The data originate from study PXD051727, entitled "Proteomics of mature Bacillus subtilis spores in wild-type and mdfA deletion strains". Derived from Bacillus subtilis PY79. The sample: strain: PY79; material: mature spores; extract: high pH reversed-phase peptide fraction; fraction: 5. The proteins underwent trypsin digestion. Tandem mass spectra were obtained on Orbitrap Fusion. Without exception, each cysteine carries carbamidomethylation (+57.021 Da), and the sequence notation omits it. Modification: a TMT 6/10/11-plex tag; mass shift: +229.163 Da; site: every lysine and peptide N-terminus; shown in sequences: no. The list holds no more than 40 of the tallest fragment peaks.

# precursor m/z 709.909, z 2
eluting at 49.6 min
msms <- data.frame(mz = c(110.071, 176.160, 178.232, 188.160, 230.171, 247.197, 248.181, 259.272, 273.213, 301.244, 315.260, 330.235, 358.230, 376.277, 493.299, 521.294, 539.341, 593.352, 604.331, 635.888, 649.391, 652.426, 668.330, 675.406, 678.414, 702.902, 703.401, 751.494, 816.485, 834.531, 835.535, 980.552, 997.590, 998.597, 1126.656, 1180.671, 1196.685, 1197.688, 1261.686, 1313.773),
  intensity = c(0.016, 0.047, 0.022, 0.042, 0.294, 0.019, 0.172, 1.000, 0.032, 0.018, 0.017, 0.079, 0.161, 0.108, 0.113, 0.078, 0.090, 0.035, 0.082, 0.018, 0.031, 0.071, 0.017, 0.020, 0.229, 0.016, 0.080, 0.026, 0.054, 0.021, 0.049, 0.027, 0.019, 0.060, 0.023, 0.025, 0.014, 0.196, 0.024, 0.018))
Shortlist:
#1 QYM[+15.9949]VLYK | secure
PTMs: oxidation on M3; Theoretical neutral mass: 1417.8045 Da; Explained intensity: 37%; Cleavages seen: 6 of 6; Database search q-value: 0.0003; Organism: Bacillus subtilis; Precursor neutral mass: 1417.803 Da; Order not fixed by the main ion series: none
Fragment assignments: 376.277 (y1+); 539.341 (y2+); 652.426 (y3+); 751.494 (y4+); 358.230 (b1+); 521.294 (b2+); 668.330 (b3+); 834.531 (y5-CH4SO+); 997.590 (y6-CH4SO+); 604.331 (b3-CH4SO+); 703.401 (b4-CH4SO+); 816.485 (b5-CH4SO+); 330.235 (a1+); 493.299 (a2+); 230.171 (intact tag)